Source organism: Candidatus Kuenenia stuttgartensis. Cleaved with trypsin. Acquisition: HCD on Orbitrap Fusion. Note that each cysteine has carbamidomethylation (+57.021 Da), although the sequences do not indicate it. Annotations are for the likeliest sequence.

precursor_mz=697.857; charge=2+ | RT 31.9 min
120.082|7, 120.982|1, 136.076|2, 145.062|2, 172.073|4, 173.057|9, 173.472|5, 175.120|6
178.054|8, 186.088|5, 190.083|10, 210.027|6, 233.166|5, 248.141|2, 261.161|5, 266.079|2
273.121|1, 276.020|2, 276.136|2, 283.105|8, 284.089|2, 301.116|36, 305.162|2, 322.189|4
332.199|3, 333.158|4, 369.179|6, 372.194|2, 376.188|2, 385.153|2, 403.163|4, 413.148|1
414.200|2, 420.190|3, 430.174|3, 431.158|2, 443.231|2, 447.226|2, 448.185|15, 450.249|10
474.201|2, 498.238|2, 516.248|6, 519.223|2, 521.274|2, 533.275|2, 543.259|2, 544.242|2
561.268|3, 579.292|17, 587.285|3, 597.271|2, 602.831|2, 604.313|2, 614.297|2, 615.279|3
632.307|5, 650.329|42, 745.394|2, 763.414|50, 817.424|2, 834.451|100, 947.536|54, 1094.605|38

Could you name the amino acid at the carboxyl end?
R = arginine.

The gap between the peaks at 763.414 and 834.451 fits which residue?
Observed difference: 71.037. Matching residue: alanine (A). Residue mass: 71.037.

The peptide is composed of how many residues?
Residue count: 12.

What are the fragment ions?
mz,ion
175.12,y1+ +R
322.19,y2+ +F
450.25,y3+ +Q
579.29,y4+ +E
650.33,y5+ +A
763.41,y6+ +L
834.45,y7+ +A
947.54,y8+ +L
1094.61,y9+ +F
173.06,b2+ +DG
301.12,b3+ +Q
448.19,b4+ +F
561.27,b5+ +L
632.31,b6+ +A
745.39,b7+ +L
305.16,y2-NH3+
817.42,y7-NH3+
602.83,y10-H2O++
283.11,b3-H2O+
284.09,b3-NH3+
430.17,b4-H2O+
431.16,b4-NH3+
543.26,b5-H2O+
544.24,b5-NH3+
614.30,b6-H2O+
615.28,b6-NH3+
145.06,a2+
273.12,a3+
420.19,a4+
533.28,a5+
604.31,a6+
186.09,internal GQ
233.17,internal FL-CO
248.14,internal QF-CO
261.16,internal FL
276.14,internal QF
332.20,internal FLA
333.16,internal GQF
120.08,imm F

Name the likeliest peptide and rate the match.
1. DGQFLALAEQFR [near certain]

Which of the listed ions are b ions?
b2, b3, b4, b5, b6 and b7.

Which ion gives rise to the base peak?
That's y7+ at m/z 834.451, in other words the last 7 residues (ALAEQFR), charge 1+.

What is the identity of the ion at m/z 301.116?
m/z: 301.116 | Ion: b3+ | Description: the first 3 residues (DGQ), charge 1+

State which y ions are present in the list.
y1, y2, y3, y4, y5, y6, y7, y8 and y9.